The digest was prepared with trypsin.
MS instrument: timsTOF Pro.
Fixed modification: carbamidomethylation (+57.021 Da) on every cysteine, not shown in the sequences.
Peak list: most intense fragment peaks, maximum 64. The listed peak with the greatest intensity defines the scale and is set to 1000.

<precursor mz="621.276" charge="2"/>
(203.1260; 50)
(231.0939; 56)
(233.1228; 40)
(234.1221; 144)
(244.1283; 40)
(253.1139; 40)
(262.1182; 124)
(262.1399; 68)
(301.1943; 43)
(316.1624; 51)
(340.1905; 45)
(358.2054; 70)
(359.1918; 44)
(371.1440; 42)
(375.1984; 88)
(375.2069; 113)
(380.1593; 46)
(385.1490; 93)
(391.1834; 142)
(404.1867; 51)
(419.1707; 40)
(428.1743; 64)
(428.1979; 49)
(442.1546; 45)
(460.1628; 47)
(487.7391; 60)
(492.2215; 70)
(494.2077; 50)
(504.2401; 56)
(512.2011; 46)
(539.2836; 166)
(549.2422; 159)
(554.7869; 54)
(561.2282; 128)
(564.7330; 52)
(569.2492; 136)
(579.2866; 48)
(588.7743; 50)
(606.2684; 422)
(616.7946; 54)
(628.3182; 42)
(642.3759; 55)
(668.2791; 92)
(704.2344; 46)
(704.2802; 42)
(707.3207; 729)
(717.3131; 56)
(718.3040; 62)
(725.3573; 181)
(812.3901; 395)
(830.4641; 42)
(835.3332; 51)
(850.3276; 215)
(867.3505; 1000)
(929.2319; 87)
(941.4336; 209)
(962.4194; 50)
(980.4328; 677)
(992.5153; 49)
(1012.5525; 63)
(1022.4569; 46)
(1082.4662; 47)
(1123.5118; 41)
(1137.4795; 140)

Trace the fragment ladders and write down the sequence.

A precursor at m/z 621.276 with charge 2+ means a neutral mass of 1240.537 Da.

y fragments, read from the C-terminus, starting with one water and one proton (19.018):
y2 262.1399: +243.1221 = a gap (could be D + K, or R + S, in either order)
y3 391.1834: +129.0435 = E
y4 492.2215: +101.0381 = T
y5 549.2422: +57.0207 = G
y6 606.2684: +57.0262 = G
y7 707.3207: +101.0523 = T
y8 867.3505: +160.0298 = C(+57.02)
Difference between MH+ and the last y ion: 374.19 = a stretch of undetermined residues

The b-ion series, read from the N-terminus, with a start of 1.007 (one proton):
b2 262.1182: +261.1109 = a gap (could be F + N, in either order)
b3 375.2069: +113.0887 = L/I
b 980.4328: +605.2259 = a stretch of undetermined residues
Delta (MH+ - H2O - last b): 243.10 = a gap (could be D + Q, or E + N, or G + W, in either order)

The steps fix [261.1109]LCTGGTE[243.1221], where a mass stands for residues that they leave open. I and L are not distinguished.

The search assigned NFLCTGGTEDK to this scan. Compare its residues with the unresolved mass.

NF weighs 261.111, for the gap of 261.1109.
DK weighs 243.122, for the gap of 243.1221.
The peptide's calculated mass is 1240.539 Da.

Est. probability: 99%
Explained peaks:
a2 234.1221
y2-H2O 244.1283
b2 262.1182
y2 262.1399
b3 375.2069
y3 391.1834
y4 492.2215
y5 549.2422
y6 606.2684
y7 707.3207
y8-NH3 850.3276
y8 867.3505
b9-H2O 962.4194
b9 980.4328
Probable second peptide in the scan: TEAESWYQTK, charge 2, m/z 621.78; its peaks: y4 539.2836, y5 725.3573, y6 812.3901, y7 941.4336